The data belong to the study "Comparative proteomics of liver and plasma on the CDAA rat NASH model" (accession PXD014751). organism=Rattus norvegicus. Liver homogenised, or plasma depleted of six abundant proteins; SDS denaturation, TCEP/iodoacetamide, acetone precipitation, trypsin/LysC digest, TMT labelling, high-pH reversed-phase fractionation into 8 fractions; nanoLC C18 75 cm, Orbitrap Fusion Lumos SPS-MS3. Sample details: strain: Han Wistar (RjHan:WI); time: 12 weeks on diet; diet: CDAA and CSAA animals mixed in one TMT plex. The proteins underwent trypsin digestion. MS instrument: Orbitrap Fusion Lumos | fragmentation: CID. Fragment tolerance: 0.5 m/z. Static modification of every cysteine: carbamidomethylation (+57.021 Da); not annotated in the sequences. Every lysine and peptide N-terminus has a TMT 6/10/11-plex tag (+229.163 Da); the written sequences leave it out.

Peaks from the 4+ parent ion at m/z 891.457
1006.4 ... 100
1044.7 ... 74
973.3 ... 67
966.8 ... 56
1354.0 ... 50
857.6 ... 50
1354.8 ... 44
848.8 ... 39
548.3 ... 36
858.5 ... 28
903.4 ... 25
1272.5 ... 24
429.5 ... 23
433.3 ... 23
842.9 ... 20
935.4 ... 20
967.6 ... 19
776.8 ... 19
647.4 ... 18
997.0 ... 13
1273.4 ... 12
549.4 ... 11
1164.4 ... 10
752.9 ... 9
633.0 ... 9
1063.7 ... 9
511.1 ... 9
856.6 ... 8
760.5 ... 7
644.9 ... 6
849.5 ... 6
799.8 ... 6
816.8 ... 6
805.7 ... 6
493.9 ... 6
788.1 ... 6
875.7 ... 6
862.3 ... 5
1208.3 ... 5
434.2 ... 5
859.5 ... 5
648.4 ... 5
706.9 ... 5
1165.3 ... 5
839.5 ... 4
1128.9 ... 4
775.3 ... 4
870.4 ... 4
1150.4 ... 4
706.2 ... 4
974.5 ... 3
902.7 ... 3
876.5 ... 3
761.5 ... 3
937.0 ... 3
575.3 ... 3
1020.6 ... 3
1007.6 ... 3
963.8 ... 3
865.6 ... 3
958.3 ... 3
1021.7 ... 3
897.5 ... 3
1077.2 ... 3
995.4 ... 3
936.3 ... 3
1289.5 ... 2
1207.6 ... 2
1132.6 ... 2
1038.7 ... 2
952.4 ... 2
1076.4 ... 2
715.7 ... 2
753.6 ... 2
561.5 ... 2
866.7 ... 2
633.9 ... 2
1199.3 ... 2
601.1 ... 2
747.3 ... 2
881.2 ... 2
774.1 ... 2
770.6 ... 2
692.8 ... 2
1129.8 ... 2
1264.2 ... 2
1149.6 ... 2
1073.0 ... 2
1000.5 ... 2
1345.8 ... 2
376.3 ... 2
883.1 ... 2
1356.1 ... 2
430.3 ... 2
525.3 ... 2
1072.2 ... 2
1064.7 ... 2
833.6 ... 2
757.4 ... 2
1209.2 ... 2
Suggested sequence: GTHM(ox)ENAYDFYKPNLASEYPLVDGK
How sure: 99%
Mods: oxidation on M4
Explained intensity: 44%
Bonds covered: 12 of 24
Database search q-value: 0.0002
Source protein: Hydroxymethylglutaryl-CoA synthase, mitochondrial (Hmgcs2, P22791)
Residues whose order the peaks leave open: G1-H3, M4-D9, F10-K12, P13-L15, S17-E18
Assigned peaks:
* 966.8 = b12++
* 1354.0 = b19++
* 857.6 = y6+
* 848.8 = b18+++
* 548.3 = y3+
* 858.5 = y6+ M+1
* 1272.5 = b18++
* 429.5 = y6++
* 433.3 = y2+
* 935.4 = b20+++
* 776.8 = b16+++
* 647.4 = y4+
* 549.4 = y3+ M+1
* 1164.4 = b16++
* 752.9 = b15+++
* 633.0 = b9++
* 511.1 = y7++
* 760.5 = y5+
* 434.2 = y2+ M+1
* 648.4 = y4+ M+1
* 839.5 = y6-H2O+
* 761.5 = y5+ M+1
* 1020.6 = y7+
* 376.3 = y1+
* 525.3 = b3+